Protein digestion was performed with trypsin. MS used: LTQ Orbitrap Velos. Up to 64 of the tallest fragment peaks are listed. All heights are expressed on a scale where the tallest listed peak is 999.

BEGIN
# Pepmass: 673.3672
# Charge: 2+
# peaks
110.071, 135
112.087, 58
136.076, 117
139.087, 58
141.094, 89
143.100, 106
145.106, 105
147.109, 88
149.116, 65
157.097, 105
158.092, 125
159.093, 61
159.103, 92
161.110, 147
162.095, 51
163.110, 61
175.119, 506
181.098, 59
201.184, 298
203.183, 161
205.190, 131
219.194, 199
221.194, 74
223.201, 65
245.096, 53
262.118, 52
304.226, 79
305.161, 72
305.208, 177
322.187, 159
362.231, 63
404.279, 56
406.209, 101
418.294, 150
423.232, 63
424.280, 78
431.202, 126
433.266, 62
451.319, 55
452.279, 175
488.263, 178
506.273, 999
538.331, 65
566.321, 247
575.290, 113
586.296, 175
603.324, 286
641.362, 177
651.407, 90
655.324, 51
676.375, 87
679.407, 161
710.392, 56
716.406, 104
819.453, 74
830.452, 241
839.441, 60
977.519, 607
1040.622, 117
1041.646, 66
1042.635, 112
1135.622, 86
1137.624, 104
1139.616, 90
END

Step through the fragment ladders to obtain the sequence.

Charge 2+ and m/z 673.3672 put the neutral mass of the precursor at 1344.720 Da.

In the y series, reading runs from the C-terminus and begins at water plus a proton (19.018):
y1 175.119: +156.101 = R
y2 322.187: +147.068 = F
y3 423.232: +101.045 = T
Between the last y ion and the whole peptide (MH+): 922.50 = a gap (residues unknown)

Reading from the N-terminal end, the b series starts at a proton (1.007):
b1 452.279: +451.272 = F with the terminal +304.21
b2 566.321: +114.042 = N
b3 679.407: +113.086 = L/I

Given the precursor mass, the b ion at 679.407 and the y ion at 423.232 break bonds that are 244.10 apart: a gap consistent with M(+15.99) + P

These steps get as far as (+304.21)-FNL[244.10]TFR, leaving the gaps open. Each L may be isoleucine.

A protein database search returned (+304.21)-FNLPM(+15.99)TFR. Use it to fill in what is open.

Gap 244.10 -> PM(+15.99) (244.088)
Total: 1344.717 Da calculated, 1344.720 Da from the precursor.

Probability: 0.99
Peak assignments:
* 175.119 = y1
* 322.187 = y2
* 423.232 = y3
* 452.279 = b1
* 566.321 = b2
* 679.407 = b3
* 158.092 = y1-NH3
* 305.161 = y2-NH3
* 406.209 = y3-NH3
* 506.273 = y4-CH4SO
* 603.324 = y5-CH4SO
* 716.406 = y6-CH4SO
* 830.452 = y7-CH4SO
* 424.280 = a1
* 538.331 = a2
* 651.407 = a3
* 641.362 = precursor-CH4SO(2+)
* 112.087 = imm. R-NH3